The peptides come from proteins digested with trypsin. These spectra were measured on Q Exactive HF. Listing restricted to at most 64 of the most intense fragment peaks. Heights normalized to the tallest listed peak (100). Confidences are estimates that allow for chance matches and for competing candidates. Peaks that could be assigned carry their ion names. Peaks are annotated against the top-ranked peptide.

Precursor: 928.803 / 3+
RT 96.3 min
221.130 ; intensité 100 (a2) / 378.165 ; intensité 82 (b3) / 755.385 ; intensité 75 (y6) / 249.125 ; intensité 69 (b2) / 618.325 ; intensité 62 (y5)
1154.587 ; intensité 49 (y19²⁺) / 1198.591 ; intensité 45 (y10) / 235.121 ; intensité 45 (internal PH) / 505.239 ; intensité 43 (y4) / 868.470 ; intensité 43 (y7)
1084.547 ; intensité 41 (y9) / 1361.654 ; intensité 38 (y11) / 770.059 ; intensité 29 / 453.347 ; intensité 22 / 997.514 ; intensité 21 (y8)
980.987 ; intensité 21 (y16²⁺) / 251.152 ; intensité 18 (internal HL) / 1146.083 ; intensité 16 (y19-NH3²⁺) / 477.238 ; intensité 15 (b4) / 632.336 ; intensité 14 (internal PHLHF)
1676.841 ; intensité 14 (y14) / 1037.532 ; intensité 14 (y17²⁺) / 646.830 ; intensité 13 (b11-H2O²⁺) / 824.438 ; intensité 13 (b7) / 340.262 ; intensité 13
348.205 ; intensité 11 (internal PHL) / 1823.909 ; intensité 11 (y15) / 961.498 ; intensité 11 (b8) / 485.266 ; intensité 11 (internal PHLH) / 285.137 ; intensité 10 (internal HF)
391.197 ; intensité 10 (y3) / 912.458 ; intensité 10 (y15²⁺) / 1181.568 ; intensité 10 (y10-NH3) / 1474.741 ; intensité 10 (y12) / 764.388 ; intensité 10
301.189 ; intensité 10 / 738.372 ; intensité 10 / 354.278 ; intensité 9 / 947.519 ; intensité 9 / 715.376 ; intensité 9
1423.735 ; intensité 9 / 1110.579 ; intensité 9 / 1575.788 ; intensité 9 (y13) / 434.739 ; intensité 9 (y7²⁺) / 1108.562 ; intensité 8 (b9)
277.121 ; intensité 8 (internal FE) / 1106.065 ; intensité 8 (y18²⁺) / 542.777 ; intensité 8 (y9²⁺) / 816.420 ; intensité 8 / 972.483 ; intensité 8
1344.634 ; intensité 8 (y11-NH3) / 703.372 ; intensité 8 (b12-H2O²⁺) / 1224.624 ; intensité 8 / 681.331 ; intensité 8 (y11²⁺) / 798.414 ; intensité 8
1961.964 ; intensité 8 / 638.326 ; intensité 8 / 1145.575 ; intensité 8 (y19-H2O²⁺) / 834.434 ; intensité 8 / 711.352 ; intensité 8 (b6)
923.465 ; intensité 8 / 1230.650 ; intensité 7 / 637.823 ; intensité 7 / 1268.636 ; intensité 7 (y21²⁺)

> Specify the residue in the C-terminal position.
Arginine, i.e. R.

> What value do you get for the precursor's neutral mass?
In daltons, 2783.387, from (m/z − 1.00728) × 3.

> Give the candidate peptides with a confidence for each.
TFEVPHLHFTTLYNSELHLNTDR
Match probability: 0.99
Lower-ranked matches: none